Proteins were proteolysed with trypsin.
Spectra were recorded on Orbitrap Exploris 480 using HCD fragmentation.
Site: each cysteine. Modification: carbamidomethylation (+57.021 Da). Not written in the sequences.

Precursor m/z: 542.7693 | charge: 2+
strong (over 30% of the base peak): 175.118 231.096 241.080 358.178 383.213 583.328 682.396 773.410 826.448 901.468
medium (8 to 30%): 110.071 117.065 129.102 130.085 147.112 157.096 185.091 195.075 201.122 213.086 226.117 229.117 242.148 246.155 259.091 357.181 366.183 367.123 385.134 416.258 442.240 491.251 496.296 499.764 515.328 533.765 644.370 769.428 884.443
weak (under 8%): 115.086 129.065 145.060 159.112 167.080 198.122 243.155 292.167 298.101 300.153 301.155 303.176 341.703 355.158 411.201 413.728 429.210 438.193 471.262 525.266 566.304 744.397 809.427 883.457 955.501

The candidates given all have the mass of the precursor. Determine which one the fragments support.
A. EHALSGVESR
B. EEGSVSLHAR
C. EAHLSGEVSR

EEGSVSLHAR (B). Count the b and y ions that match: 2 for A, 12 for B and 3 for C.

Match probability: 0.99
Explained peaks: 583.328 -> y5, 826.448 -> y8, 175.118 -> y1, 231.096 -> a2, 241.080 -> b2-H2O, 682.396 -> y6, 383.213 -> y3, 496.296 -> y4, 201.122 -> internal SL, 246.155 -> y2, 110.071 -> Imm-H, 117.065 -> internal GS-CO, 769.428 -> y7, 385.134 -> b4-H2O, 533.765 -> precursor-H2O^2+, 259.091 -> b2, 366.183 -> y3-NH3, 292.167 -> y5^2+, 413.728 -> y8^2+, 566.304 -> y5-NH3, 298.101 -> b3-H2O, 145.060 -> internal GS, 809.427 -> y8-NH3, 341.703 -> y6^2+